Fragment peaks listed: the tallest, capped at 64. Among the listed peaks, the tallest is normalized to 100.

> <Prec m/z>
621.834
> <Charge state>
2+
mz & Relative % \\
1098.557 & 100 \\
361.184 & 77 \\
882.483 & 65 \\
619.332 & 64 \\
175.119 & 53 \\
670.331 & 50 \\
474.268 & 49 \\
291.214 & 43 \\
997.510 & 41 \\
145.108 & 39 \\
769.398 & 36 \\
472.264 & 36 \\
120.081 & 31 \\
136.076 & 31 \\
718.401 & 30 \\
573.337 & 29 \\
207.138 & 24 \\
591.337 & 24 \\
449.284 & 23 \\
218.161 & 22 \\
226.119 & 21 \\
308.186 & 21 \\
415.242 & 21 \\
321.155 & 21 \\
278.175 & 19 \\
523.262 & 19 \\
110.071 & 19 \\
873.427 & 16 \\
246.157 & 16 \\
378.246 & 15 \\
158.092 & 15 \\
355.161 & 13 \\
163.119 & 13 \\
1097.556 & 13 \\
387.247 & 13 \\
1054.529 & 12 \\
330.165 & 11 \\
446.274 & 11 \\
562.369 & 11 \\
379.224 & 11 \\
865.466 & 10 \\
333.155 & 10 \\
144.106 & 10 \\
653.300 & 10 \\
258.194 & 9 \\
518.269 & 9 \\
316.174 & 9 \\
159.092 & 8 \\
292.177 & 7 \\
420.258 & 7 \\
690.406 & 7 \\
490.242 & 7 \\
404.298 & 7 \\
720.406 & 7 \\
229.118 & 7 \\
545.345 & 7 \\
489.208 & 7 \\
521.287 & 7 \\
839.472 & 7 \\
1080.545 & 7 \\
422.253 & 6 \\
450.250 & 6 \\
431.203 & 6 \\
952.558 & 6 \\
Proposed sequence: [iTRAQ4plex]-TDLVFGQYR
Match confidence: 99%
Lower-ranked matches: none
Formula: C54[13C]3H87N14[15N]O16
Share of listed intensity explained: 47%
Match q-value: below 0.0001
Measured neutral mass: 1241.653 Da
Marked peaks:
y1: 175.119
y4: 523.262
y5: 670.331
y6: 769.398
y7: 882.483
y8: 997.510
b1: 246.157
b2: 361.184
b3: 474.268
b4: 573.337
b5: 720.406
y1-NH3: 158.092
y2-NH3: 321.155
y5-NH3: 653.300
a1: 218.161
a3: 446.274
a4: 545.345
int(DL): 229.118
int(FGQ): 333.155
imm. F: 120.081
imm. Y: 136.076
tag ion: 145.108

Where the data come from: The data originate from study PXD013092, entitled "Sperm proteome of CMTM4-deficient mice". The sample under study is from Mus musculus. The sample: material: sperm; itraq mix: Cmtm4 knockout and wild type. The proteins underwent trypsin digestion. Data were collected on Q Exactive.